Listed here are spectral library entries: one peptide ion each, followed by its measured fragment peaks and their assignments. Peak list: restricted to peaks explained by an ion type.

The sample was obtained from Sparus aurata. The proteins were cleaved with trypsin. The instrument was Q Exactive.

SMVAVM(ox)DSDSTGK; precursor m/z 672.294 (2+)
104.053/0.06[imm. M] 129.102/0.70[y1-H2O] 130.086/0.20[y1-NH3] 147.112/0.25[y1] 191.084/0.57[a2] 204.133/0.12[y2] 219.079/1.00[b2] 318.146/0.48[b3]
389.183/0.17[b4] 392.211/0.13[y4] 428.669/0.10[y8(2+)] 478.203/0.11[y9(2+)] 563.254/0.07[y11(2+)] 594.268/0.13[y6] 709.293/0.18[y7] 792.329/0.16[y8-CH4SO]
856.329/0.40[y8] 891.403/0.20[y9-CH4SO] 955.398/0.28[y9] 962.435/0.24[y10-CH4SO] 1008.428/0.06[y10-H2O] 1009.407/0.06[y10-NH3] 1026.434/0.58[y10] 1125.501/0.11[y11]
How sure: 0.99

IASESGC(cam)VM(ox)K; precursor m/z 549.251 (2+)
84.045/0.12[imm. E-H2O] 84.081/0.07[imm. K-NH3] 86.097/1.00[imm. L/I] 102.055/0.08[imm. E] 129.102/0.06[y1-H2O] 147.113/0.07[y1] 157.134/0.41[a2] 185.129/0.30[b2]
272.159/0.04[b3] 294.148/0.08[y2] 304.114/0.04[internal-SES] 393.216/0.06[y3] 483.704/0.03[y9-H2O(2+)] 610.269/0.09[y5] 633.302/0.04[y6-CH4SO] 697.303/0.15[y6]
849.377/0.18[y8-CH4SO] 913.378/0.15[y8] 920.413/0.07[y9-CH4SO] 984.406/0.08[y9] 985.410/0.09[y9+i]
How sure: 0.99

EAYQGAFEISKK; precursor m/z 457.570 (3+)
101.071/0.12[imm. Q] 102.055/0.08[a1] 120.080/0.34[imm. F] 129.065/0.03[internal-GA] 129.102/0.22[y1-H2O] 130.086/0.07[y1-NH3] 136.075/1.00[imm. Y] 147.112/0.14[y1]
173.091/0.07[a2] 183.076/0.06[b2-H2O] 186.086/0.02[internal-QG] 201.086/0.03[b2] 216.133/0.09[internal-SK] 249.122/0.03[internal-FE-CO] 275.206/0.04[y2] 276.133/0.02[internal-GAF]
277.117/0.07[internal-FE] 292.128/0.06[internal-YQ] 293.680/0.02[y5-H2O(2+)] 346.138/0.03[b3-H2O] 349.149/0.01[internal-YQG] 362.238/0.12[y3] 363.164/0.02[internal-AYQ] 376.219/0.07[y6(2+)]
405.175/0.02[internal-GAFE] 411.738/0.02[y7(2+)] 440.249/0.09[y8(2+)] 475.322/0.13[y4] 495.272/0.08[y9-H2O(2+)] 495.765/0.17[y9-NH3(2+)] 531.218/0.03[b5-H2O] 586.352/0.02[y5-H2O]
604.363/0.11[y5] 751.430/0.08[y6] 879.489/0.06[y8] 990.520/0.02[y9-NH3]
How sure: 0.99

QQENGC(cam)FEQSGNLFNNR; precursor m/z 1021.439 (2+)
239.113/0.19[b2-H2O] 240.097/0.62[b2-NH3] 257.124/0.20[b2] 368.155/0.16[b3-H2O] 403.205/0.51[y3] 540.205/0.46[b5-NH3] 550.272/0.73[y4] 663.353/0.36[y5]
777.403/0.26[y6] 834.421/0.82[y7] 921.453/1.00[y8] 1012.437/0.45[precursor-H2O(2+)] 1049.511/0.68[y9] 1160.550/0.26[y10-H2O] 1178.554/0.41[y10] 1325.629/0.55[y11]
1542.665/0.39[y13] 1656.705/0.30[y14] 1785.763/0.40[y15]
How sure: 0.99